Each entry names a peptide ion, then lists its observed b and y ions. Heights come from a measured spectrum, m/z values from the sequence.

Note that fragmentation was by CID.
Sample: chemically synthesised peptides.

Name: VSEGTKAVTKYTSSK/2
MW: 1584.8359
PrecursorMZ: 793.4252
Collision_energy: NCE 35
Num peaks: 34
234.145 2 y2
316.150 1 b3
321.177 13 y3
422.225 12 y4
437.237 1 b9++
457.253 6 y8++
474.219 5 b5
492.772 1 y9++
501.285 1 b10++
556.819 6 y10++
585.288 30 y5
602.314 7 b6
607.343 9 y11++
633.340 5 b12++
635.854 63 y12++
673.352 22 b7
700.375 36 y13++
713.383 19 y6
720.372 20 b14++
743.891 62 y14++
772.420 33 b8
814.430 53 y7
873.468 19 b9
913.499 48 y8
984.536 100 y9
1001.563 19 b10
1112.631 28 y10
1164.626 18 b11
1213.679 5 y11
1265.674 13 b12
1270.700 7 y12
1352.706 8 b13
1399.743 2 y13
1439.738 3 b14

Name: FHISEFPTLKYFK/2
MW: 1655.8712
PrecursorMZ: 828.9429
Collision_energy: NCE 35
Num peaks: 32
285.135 57 b2
294.181 6 y2
381.184 8 b6++
398.219 69 b3
400.239 2 y6++
448.766 1 y7++
457.245 17 y3
480.235 2 b8++
485.251 6 b4
522.300 2 y8++
585.340 14 y4
614.293 25 b5
630.337 3 y10++
682.356 22 b11++
686.879 13 y11++
698.424 10 y5
755.409 46 y12++
755.890 46 b12++
761.362 37 b6
799.471 11 y6
858.414 3 b7
896.524 63 y7
959.462 5 b8
1043.592 64 y8
1072.546 18 b9
1172.635 21 y9
1200.641 15 b10
1259.667 100 y10
1363.704 8 b11
1372.751 80 y11
1509.810 3 y12
1510.773 8 b12

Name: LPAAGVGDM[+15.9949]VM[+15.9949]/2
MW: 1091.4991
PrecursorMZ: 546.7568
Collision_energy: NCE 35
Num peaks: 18
166.053 22 y1
211.144 3 b2
265.122 19 y2
282.181 7 b3
353.218 8 b4
410.240 9 b5
412.157 6 y3
509.308 52 b6
527.184 6 y4
566.330 9 b7
584.205 43 y5
681.357 6 b8
683.274 7 y6
740.295 14 y7
811.332 13 y8
828.392 24 b9
882.370 2 y9
927.460 100 b10

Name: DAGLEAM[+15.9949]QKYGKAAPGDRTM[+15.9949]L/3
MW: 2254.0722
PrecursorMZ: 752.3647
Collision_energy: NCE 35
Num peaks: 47
244.093 8 b3
279.137 1 y2
326.160 2 y5++
357.177 6 b4
403.197 10 y7++
438.716 1 y8++
474.234 1 y9++
480.726 1 b9++
486.219 4 b5
536.286 5 y4
538.282 7 y10++
557.257 4 b6
590.769 4 b11++
648.324 8 y12++
651.313 3 y5
654.816 6 b12++
690.335 38 b13++
704.292 18 b7
708.334 20 y6
712.372 8 y13++
725.853 43 b14++
774.380 1 b15++
776.401 3 y14++
802.891 1 b16++
805.387 100 y7
832.351 3 b8
849.919 20 y15++
860.404 4 b17++
876.424 27 y8
885.437 16 y16++
938.455 2 b18++
947.461 30 y9
949.959 35 y17++
960.445 3 b9
1006.501 3 y18++
1035.011 7 y19++
1062.496 11 b20++
1070.530 1 y20++
1075.556 3 y10
1123.509 8 b10
1132.578 2 y11
1180.530 6 b11
1295.641 1 y12
1308.625 1 b12
1379.662 1 b13
1423.736 1 y13
1450.699 1 b14

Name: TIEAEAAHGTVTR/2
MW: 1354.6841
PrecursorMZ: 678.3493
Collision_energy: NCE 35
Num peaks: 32
215.139 7 b2
276.167 5 y2
335.685 2 y6++
344.182 8 b3
371.204 3 y7++
375.235 6 y3
406.722 6 y8++
412.201 1 b8++
415.219 8 b4
440.712 1 b9++
471.244 4 y9++
476.283 12 y4
491.235 1 b10++
506.762 38 y10++
533.304 85 y5
544.261 4 b5
571.283 92 y11++
591.293 1 b12++
615.298 7 b6
627.826 5 y12++
670.363 100 y6
686.336 3 b7
741.400 68 y7
812.437 70 y8
823.394 34 b8
880.416 8 b9
941.480 36 y9
981.464 5 b10
1012.517 30 y10
1080.532 5 b11
1141.560 38 y11
1181.580 4 b12

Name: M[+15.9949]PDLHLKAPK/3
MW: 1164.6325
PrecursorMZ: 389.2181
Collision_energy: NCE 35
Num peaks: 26
147.113 4 y1
158.105 1 y3++
222.152 1 y4++
244.166 3 y2
245.095 4 b2
278.694 6 y5++
305.636 7 b5++
315.203 7 y3
347.224 25 y6++
360.122 13 b3
362.178 100 b6++
403.766 32 y7++
426.226 2 b7++
443.298 4 y4
461.279 31 y8++
461.744 31 b8++
473.206 3 b4
509.806 81 y9++
510.271 81 b9++
556.382 6 y5
610.265 3 b5
693.441 1 y6
723.349 1 b6
806.525 1 y7
851.444 1 b7
922.482 1 b8

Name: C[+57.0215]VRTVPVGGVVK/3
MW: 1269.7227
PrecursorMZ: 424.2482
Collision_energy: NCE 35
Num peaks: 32
147.113 1 y1
173.128 1 y3++
230.150 1 y5++
246.181 1 y2
259.131 2 b4++
260.106 1 b2
308.665 41 b5++
328.211 100 y7++
345.250 1 y3
357.192 20 b6++
377.745 1 y8++
402.271 2 y4
406.726 12 b7++
416.207 4 b3
428.269 1 y9++
435.237 1 b8++
459.293 15 y5
463.747 1 b9++
506.319 3 y10++
513.282 1 b10++
517.255 7 b4
555.853 1 y11++
558.361 5 y6
562.816 2 b11++
616.324 41 b5
655.414 42 y7
713.376 1 b6
754.482 1 y8
812.445 1 b7
926.488 1 b9
1011.631 1 y10
1025.556 1 b10

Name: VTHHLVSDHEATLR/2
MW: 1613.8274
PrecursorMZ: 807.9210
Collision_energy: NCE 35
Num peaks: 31
288.203 1 y2
338.182 9 b3
389.251 4 y3
421.212 1 y7++
460.288 17 y4
475.241 16 b4
514.262 1 y9++
578.281 1 b10++
588.325 37 b5
589.330 15 y5
613.799 1 b11++
639.333 44 y11++
664.323 1 b12++
687.394 39 b6
707.863 95 y12++
720.865 2 b13++
726.389 73 y6
758.387 22 y13++
774.426 4 b7
841.416 12 y7
889.453 33 b8
928.448 76 y8
1026.512 8 b9
1027.517 100 y9
1140.601 75 y10
1155.554 11 b10
1226.591 5 b11
1277.660 46 y11
1327.639 1 b12
1414.719 1 y12
1440.723 3 b13

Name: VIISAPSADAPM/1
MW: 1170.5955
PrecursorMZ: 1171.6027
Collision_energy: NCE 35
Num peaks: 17
326.244 1 b3
413.276 1 b4
433.175 1 y4
484.313 4 b5
504.212 1 y5
581.366 2 b6
591.244 1 y6
668.398 2 b7
688.297 66 y7
739.435 7 b8
759.334 14 y8
846.366 14 y9
854.462 20 b9
925.499 100 b10
959.450 11 y10
1022.552 4 b11
1072.534 1 y11